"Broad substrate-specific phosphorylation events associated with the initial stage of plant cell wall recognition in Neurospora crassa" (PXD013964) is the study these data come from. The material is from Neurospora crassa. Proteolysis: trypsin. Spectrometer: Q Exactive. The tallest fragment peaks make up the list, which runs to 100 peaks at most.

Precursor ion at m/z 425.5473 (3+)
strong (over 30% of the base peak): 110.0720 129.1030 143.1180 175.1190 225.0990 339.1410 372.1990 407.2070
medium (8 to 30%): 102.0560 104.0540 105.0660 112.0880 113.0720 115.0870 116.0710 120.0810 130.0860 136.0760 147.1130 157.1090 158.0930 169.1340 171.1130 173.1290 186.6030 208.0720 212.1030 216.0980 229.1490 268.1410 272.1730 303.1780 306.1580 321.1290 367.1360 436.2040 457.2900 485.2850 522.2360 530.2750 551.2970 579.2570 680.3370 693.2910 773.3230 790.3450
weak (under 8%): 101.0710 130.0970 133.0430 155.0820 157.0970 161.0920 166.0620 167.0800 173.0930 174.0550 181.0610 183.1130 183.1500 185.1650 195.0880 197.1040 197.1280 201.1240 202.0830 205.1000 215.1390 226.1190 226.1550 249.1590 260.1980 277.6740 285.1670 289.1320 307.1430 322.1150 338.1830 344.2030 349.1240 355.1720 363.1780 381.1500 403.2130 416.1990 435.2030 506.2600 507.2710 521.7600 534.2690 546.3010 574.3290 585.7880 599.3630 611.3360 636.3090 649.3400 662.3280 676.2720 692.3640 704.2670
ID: SQRLPNGDTMR, 99%
Modifications: none | Chemical formula: C50H87N19O18S | Mass error: +0.3 ppm | Share of listed intensity explained: 34% | Bonds covered: 9 of 10 | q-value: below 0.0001 | Source protein: Glutamate synthase [NADH] (en(am)-2, V5IN94)
Ion assignments: 101.0710 = imm Q, 104.0540 = imm M, 112.0880 = imm R-NH3, 157.1090 = y1-H2O+, 158.0930 = y1-NH3+, 175.1190 = y1+, 186.6030 = b3++, 216.0980 = b2+, 289.1320 = y2-NH3+, 306.1580 = y2+, 344.2030 = a3+, 355.1720 = b3-NH3+, 372.1990 = b3+, 407.2070 = y3+, 457.2900 = a4+, 485.2850 = b4+, 521.7600 = y9-NH3++, 522.2360 = y4+, 530.2750 = y9++, 579.2570 = y5+, 585.7880 = y10-NH3++, 676.2720 = y6-NH3+, 693.2910 = y6+, 773.3230 = y7-NH3+, 790.3450 = y7+